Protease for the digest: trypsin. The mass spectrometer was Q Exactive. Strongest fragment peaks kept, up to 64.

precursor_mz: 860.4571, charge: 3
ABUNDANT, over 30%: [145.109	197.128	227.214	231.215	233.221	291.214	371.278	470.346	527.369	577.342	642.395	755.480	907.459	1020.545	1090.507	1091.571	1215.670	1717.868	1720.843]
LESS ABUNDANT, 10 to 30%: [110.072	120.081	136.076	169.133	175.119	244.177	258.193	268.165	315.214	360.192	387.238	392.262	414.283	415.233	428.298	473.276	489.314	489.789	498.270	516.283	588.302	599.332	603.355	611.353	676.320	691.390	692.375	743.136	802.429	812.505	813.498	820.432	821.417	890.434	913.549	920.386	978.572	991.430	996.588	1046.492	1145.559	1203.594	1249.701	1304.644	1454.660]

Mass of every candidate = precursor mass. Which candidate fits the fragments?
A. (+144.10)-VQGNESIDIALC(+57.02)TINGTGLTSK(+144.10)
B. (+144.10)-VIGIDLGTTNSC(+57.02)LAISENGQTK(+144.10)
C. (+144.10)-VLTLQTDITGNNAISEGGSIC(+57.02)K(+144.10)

(+144.10)-VIGIDLGTTNSC(+57.02)LAISENGQTK(+144.10), labeled B. Matches (b and y ions) = 2 for A, 16 for B and 3 for C.

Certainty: firm
Fragment assignments: 145.109: intact tag, 244.177: b1, 291.214: y1, 392.262: y2, 414.283: b3, 527.369: b4, 577.342: y4, 642.395: b5, 691.390: y5, 755.480: b6, 812.505: b7, 820.432: y6, 890.434: y7-NH3, 907.459: y7, 913.549: b8, 996.588: b9-H2O, 1020.545: y8, 1091.571: y9, 1215.670: b11